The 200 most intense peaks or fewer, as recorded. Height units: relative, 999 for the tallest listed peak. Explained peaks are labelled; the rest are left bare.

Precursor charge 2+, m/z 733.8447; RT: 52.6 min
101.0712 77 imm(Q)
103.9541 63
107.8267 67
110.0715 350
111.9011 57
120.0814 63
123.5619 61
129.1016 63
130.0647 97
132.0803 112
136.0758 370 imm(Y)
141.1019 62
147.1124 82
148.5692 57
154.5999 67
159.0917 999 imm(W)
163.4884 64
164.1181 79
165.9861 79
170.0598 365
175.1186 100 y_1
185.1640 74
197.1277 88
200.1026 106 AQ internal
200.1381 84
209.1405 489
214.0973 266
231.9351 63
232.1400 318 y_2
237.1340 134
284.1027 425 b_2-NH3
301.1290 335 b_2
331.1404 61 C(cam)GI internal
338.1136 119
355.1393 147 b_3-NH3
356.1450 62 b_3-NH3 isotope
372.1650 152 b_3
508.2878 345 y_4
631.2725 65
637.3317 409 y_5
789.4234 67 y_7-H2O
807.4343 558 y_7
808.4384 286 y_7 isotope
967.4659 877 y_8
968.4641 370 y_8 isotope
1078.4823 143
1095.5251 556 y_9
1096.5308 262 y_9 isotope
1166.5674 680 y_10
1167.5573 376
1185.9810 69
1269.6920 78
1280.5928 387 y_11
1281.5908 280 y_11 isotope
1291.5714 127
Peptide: WNAQC(cam)GIEYIGR
How sure: very strong, 99%
Close rivals: none found
Formula: C64H95N19O19S
Precursor mass error: -1.6 ppm
Explained intensity: 67%
Bonds covered: 9 of 11
Observed mass: 1465.675 Da
Residues the ladder does not order: G6-I7, Y9-I10

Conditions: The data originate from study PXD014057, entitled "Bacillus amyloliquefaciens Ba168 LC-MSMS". The sample was prepared from Bacillus amyloliquefaciens. Sample conditions: strain: Ba168 (CGMCC 6462); material: culture supernatant proteins; medium: inorganic nitrogen medium (glucose, ammonium sulfate); time: 72 h; extract: ammonium sulfate precipitate, tryptic digest. The digest was prepared with trypsin. Instrument of acquisition: Q Exactive.